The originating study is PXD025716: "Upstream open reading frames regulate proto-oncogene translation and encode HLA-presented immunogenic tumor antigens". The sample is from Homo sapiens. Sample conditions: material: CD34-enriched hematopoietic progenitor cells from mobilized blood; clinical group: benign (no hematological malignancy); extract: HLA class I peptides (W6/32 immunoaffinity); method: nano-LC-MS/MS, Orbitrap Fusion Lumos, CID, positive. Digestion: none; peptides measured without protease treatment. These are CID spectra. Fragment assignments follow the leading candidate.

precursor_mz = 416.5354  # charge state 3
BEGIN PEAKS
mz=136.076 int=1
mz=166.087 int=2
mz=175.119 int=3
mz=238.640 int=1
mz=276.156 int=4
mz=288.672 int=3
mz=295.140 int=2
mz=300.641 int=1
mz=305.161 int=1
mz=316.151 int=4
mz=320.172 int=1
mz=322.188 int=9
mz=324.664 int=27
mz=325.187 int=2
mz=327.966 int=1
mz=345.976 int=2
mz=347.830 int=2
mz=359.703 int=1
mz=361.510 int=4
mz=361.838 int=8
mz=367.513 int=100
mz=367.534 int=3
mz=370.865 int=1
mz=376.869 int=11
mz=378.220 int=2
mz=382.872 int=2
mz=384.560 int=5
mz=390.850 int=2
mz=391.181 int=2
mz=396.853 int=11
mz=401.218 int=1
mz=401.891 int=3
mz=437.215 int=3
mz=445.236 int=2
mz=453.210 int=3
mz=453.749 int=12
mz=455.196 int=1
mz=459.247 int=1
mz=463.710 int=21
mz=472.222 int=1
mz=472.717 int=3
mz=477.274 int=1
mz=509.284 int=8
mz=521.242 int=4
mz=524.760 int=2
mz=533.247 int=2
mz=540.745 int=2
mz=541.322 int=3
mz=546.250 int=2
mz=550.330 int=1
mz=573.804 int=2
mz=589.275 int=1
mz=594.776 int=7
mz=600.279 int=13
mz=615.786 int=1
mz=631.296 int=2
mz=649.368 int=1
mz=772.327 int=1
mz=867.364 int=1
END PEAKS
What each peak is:
- 166.087: y1
- 322.188: y2
- 437.215: y3
- 600.279: y4
- 300.641: y4 2+
- 772.327: y6
- 546.250: y8 2+
- 320.172: b2
- 238.640: b3 2+
- 324.664: b5 2+
- 463.710: b7 2+
- 305.161: y2-NH3
- 459.247: b3-NH3
- 631.296: b5-NH3
- 316.151: b5-NH3 2+
- 455.196: b7-NH3 2+
- 533.247: b8-NH3 2+
- 136.076: immonium Y
Proposed peptide: RYRGDYDRF (99%)
PTMs: none
Chemical formula: C55H78N18O16
Calculated monoisotopic mass: 1246.5843 Da
Intensity explained: 29%
Backbone bonds with an ion: 7 of 8
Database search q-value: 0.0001
Source protein: Heterogeneous nuclear ribonucleoprotein U-like protein 2 (HNRNPUL2, Q1KMD3)
Residues: 693-701
Protein's organism: Homo sapiens
Measured neutral mass: 1246.584 Da